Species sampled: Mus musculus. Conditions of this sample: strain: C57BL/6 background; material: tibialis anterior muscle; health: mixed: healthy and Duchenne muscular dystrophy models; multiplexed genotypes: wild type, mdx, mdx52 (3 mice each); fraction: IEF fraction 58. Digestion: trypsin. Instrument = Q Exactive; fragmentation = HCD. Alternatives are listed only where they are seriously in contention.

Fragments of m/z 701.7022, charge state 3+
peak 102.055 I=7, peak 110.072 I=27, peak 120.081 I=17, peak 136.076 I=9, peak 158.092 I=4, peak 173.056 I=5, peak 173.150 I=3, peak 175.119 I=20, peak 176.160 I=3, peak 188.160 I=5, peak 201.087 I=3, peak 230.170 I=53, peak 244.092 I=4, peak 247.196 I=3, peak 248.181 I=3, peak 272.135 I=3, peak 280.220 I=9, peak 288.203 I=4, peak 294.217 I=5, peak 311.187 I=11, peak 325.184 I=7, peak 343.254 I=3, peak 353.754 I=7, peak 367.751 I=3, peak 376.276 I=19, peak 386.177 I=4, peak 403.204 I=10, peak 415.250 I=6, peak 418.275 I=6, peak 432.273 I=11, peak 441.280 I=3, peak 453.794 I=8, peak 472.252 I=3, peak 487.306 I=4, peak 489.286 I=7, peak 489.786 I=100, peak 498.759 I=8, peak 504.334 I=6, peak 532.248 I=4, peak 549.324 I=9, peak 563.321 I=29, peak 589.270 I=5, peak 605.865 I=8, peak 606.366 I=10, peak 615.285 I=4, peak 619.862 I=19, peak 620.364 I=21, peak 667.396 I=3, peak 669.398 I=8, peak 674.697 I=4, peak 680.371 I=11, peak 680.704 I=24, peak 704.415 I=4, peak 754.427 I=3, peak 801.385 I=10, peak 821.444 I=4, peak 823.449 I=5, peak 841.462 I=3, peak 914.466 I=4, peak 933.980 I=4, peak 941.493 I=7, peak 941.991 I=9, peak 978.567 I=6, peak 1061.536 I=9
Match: [+229.1629]-K[+229.1629]FEDFLVSM[+15.9949]ENNR - very high, 99%
Chemical formula: C87[13C]8H149N21[15N]2O28S | Precursor error: -1.2 ppm | Share of listed intensity explained: 60% | Bond coverage: 10 of 12 | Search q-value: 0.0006 | Protein: Spectrin beta chain, erythrocytic (Sptb, P15508) | Taxon: Mus musculus | Measured neutral mass: 2102.085 Da
Peak identities:
peak 102.055 I=7 "immonium E", peak 110.072 I=27 "?", peak 120.081 I=17 "immonium F", peak 136.076 I=9 "?", peak 158.092 I=4 "y1-NH3", peak 173.056 I=5 "?", peak 173.150 I=3 "?", peak 175.119 I=20 "y1", peak 176.160 I=3 "?", peak 188.160 I=5 "?", peak 201.087 I=3 "?", peak 230.170 I=53 "cleaved tag", peak 244.092 I=4 "?", peak 247.196 I=3 "?", peak 248.181 I=3 "?", peak 272.135 I=3 "y2-NH3", peak 280.220 I=9 "?", peak 288.203 I=4 "?", peak 294.217 I=5 "b1++", peak 311.187 I=11 "?", peak 325.184 I=7 "?", peak 343.254 I=3 "?", peak 353.754 I=7 "?", peak 367.751 I=3 "b2++", peak 376.276 I=19 "?", peak 386.177 I=4 "y3-NH3", peak 403.204 I=10 "y3", peak 415.250 I=6 "?", peak 418.275 I=6 "?", peak 432.273 I=11 "b3++", peak 441.280 I=3 "?", peak 453.794 I=8 "?", peak 472.252 I=3 "?", peak 487.306 I=4 "?", peak 489.286 I=7 "?", peak 489.786 I=100 "b4++", peak 498.759 I=8 "?", peak 504.334 I=6 "?", peak 532.248 I=4 "y4", peak 549.324 I=9 "?", peak 563.321 I=29 "b5++", peak 589.270 I=5 "?", peak 605.865 I=8 "?", peak 606.366 I=10 "?", peak 615.285 I=4 "y5-CH4SO", peak 619.862 I=19 "b6++", peak 620.364 I=21 "b6++ isotope", peak 667.396 I=3 "?", peak 669.398 I=8 "b7++", peak 674.697 I=4 "?", peak 680.371 I=11 "prec-CH4SO+++", peak 680.704 I=24 "prec-CH4SO+++ isotope", peak 704.415 I=4 "?", peak 754.427 I=3 "?", peak 801.385 I=10 "y7-CH4SO", peak 821.444 I=4 "?", peak 823.449 I=5 "?", peak 841.462 I=3 "?", peak 914.466 I=4 "y8-CH4SO", peak 933.980 I=4 "?", peak 941.493 I=7 "?", peak 941.991 I=9 "?", peak 978.567 I=6 "b4", peak 1061.536 I=9 "y9-CH4SO"